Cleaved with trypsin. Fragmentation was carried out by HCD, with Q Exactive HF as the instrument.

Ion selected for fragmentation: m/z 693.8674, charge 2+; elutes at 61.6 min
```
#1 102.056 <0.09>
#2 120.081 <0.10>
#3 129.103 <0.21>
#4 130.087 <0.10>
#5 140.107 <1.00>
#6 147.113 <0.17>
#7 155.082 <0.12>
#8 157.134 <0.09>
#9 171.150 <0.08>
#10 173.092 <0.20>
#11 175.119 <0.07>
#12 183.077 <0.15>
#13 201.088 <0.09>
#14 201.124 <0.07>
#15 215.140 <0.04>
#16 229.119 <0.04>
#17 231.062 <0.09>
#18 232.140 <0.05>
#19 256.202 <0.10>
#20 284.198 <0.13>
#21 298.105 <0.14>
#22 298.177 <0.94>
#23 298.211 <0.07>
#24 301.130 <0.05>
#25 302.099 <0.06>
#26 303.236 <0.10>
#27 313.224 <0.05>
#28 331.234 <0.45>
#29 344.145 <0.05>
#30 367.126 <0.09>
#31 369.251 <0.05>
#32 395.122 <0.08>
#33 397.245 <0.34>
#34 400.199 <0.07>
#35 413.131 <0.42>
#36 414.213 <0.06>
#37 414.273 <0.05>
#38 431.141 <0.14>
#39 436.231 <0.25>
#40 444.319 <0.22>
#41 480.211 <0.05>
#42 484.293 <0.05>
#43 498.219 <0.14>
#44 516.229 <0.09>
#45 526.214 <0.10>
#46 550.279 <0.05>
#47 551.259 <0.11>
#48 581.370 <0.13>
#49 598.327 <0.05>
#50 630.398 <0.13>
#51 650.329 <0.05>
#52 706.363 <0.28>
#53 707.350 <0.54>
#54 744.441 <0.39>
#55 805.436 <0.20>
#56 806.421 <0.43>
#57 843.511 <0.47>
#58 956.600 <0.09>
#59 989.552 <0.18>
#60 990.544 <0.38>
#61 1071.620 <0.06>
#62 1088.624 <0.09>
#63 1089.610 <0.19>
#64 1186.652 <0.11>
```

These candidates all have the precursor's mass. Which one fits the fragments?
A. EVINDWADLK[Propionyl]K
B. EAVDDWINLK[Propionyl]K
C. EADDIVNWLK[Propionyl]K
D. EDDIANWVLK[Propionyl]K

C, that is, EADDIVNWLK[Propionyl]K.

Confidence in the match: 90%
Matched peaks:
102.06 a1
129.10 y1-H2O
130.09 y1-NH3
147.11 y1
173.09 a2
183.08 b2-H2O
201.09 b2
298.11 b3-H2O
302.10 internal ADD
313.22 y2-H2O
331.23 y2
344.15 internal DDI
400.20 internal VNW
413.13 b4-H2O
414.21 internal NWL
431.14 b4
444.32 y3
484.29 internal WLK[Propionyl]
526.21 b5-H2O
630.40 y4
744.44 y5
843.51 y6
956.60 y7
1071.62 y8
1186.65 y9